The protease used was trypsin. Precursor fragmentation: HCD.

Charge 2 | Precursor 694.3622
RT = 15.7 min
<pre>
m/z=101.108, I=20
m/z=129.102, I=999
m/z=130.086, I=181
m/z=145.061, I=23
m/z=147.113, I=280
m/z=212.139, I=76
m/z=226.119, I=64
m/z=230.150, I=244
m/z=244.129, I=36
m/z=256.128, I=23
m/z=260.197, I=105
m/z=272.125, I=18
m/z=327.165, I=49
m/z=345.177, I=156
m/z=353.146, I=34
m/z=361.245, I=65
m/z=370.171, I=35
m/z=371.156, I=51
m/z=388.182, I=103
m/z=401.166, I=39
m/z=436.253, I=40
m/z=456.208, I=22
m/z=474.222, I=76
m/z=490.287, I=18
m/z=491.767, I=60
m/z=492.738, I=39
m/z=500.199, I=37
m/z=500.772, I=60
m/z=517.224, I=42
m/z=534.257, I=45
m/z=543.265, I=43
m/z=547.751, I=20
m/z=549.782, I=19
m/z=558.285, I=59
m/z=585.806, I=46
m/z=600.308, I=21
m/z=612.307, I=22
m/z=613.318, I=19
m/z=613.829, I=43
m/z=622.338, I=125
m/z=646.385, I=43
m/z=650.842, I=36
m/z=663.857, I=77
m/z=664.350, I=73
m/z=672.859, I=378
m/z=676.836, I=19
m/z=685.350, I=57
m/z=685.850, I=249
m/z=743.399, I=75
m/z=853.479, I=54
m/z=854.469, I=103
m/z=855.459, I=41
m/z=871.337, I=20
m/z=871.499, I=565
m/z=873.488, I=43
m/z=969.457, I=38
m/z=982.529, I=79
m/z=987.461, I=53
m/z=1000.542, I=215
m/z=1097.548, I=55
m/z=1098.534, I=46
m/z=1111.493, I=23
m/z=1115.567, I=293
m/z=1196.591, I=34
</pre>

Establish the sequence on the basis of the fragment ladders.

Precursor m/z 694.3622, charge 2+, neutral mass 1386.710 Da.

y-ion ladder, read starting at the C-terminus, from H2O plus a proton (19.018):
y1 147.113: +128.095 = K
y2 260.197: +113.084 = L/I
y3 361.245: +101.048 = T
y4 490.287: +129.042 = E
y5 646.385: +156.098 = R
y7 871.499: +225.114 = tentatively P + Q, order unknown
y8 1000.542: +129.043 = E
y9 1115.567: +115.025 = D
The last y ion falls 272.15 short of MH+, which corresponds to unidentified residues

b ions in order from the N-terminus, measured from a proton (1.007):
b(n) 145.061: +144.054 = tentatively G + S, order unknown
b(n) 388.182: +243.121 = tentatively D + K, or R + S, order unknown
b(n) 517.224: +129.042 = E

b 145.061 plus y 1115.567 differs from the neutral mass plus two protons by 128.10 = K

Result: {144.054}KDE{225.114}RETLK, incomplete where a mass is shown. Any L could be I.

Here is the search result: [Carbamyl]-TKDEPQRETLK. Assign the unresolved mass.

Gap 144.054 -> [Carbamyl]-T (144.053)
Gap 225.114 -> PQ (225.111)
Peptide mass: 1386.710 Da (calculated).

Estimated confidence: 99%
Peak assignments:
  101.11 Imm-K
  129.10 y1-H2O
  130.09 y1-NH3
  145.06 b1
  147.11 y1
  226.12 int. PQ
  244.13 int. KD
  256.13 b2-NH3
  260.20 y2
  361.25 y3
  370.17 b3-H2O
  371.16 b3-NH3
  388.18 b3
  436.25 y7 2+
  490.29 y4
  491.77 y8-H2O 2+
  500.20 b4-NH3
  500.77 y8 2+
  517.22 b4
  549.78 y9-NH3 2+
  558.29 y9 2+
  612.31 b10-H2O 2+
  613.83 y10-NH3 2+
  622.34 y10 2+
  646.39 y5
  685.35 parent-H2O 2+
  685.85 parent-NH3 2+
  853.48 y7-H2O
  854.47 y7-NH3
  871.50 y7
  982.53 y8-H2O
  1000.54 y8
  1097.55 y9-H2O
  1098.53 y9-NH3
  1111.49 b9-NH3
  1115.57 y9